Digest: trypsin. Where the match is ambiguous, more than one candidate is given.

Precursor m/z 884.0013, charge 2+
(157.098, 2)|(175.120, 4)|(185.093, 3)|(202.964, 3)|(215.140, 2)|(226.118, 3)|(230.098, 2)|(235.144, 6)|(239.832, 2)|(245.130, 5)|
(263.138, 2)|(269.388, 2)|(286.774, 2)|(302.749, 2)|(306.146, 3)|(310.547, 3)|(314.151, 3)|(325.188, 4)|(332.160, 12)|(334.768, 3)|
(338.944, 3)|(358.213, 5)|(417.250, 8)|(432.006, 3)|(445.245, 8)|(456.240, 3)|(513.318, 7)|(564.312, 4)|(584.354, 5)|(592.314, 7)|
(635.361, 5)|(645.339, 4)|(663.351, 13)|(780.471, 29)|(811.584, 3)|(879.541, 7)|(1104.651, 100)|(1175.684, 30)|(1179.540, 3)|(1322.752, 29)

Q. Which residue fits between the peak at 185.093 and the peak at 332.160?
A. The spacing of 147.067 matches phenylalanine (F), whose residue mass is 147.068.

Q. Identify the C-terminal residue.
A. R (arginine).

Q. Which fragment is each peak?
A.
y1 +R 175.120
y4 +PLQ 513.318
y5 +A 584.354
y7 +PV 780.471
y8 +V 879.541
y10 +PQ 1104.651
y11 +A 1175.684
y12 +F 1322.752
b2 +SP 185.093
b3 +F 332.160
b4 +L 445.245
b5 +F 592.314
b6 +A 663.351
b3-H2O 314.151
b6-H2O 645.339
a2 157.098
a4 417.250
internal-PQ 226.118
internal-PF 245.130
internal-PQV 325.188
internal-PFL 358.213

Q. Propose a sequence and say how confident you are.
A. SPFLFAPQVPVAPLQR, probability 0.99

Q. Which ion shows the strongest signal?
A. m/z 1104.651 is y10: the last 10 residues (PQVPVAPLQR), charge 1+.